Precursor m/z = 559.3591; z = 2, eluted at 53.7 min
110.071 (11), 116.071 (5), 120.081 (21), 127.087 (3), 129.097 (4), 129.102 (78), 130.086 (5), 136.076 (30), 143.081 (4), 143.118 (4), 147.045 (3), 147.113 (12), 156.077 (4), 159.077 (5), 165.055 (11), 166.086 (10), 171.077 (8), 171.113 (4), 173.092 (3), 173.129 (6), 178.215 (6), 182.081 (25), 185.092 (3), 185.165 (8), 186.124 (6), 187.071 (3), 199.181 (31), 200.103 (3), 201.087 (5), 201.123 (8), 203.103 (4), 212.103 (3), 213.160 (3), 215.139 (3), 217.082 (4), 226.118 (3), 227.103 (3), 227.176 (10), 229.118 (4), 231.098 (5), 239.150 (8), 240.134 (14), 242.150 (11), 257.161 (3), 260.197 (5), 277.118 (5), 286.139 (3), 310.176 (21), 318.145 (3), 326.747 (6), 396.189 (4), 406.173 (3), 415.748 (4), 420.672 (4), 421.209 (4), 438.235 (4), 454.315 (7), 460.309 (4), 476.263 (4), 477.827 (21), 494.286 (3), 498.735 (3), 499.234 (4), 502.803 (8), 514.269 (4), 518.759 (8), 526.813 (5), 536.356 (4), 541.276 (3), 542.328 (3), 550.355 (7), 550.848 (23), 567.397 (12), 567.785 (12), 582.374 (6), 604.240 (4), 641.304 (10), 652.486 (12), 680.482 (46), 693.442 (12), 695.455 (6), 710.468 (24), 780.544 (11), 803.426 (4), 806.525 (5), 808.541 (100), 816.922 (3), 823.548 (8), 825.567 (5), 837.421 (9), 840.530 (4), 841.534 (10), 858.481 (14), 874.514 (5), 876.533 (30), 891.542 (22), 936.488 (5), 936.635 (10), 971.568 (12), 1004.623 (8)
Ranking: {"LLARLIQKY": 0.99}
Modified residues: none; Calculated monoisotopic mass: 1116.7019 Da; Matched intensity: 39%; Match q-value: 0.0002; Observed mass: 1116.704 Da; Order not fixed by the main ion series: A3-R4
Fragment annotation: 808.541 (b_7), 680.482 (b_6), 199.181 (a_2), 136.076 (immonium Y), 182.081 (y_1), 550.848 (parent-NH3++), 891.542 (y_7), 310.176 (y_2), 652.486 (a_6), 567.397 (b_5), 780.544 (a_7), 227.176 (b_2), 936.635 (b_8), 1004.623 (y_8), 550.355 (parent-H2O++), 454.315 (b_4), 874.514 (y_7-NH3), 421.209 (y_3-NH3), 438.235 (y_3), 460.309 (b_8-NH3++)

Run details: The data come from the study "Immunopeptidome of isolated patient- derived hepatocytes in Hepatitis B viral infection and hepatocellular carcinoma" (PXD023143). Sample source (organism): Homo sapiens. Experimental condition: extract: HLA-I bound peptides (immunoprecipitation). Undigested sample; no protease applied. Setup: Orbitrap Fusion Lumos, HCD.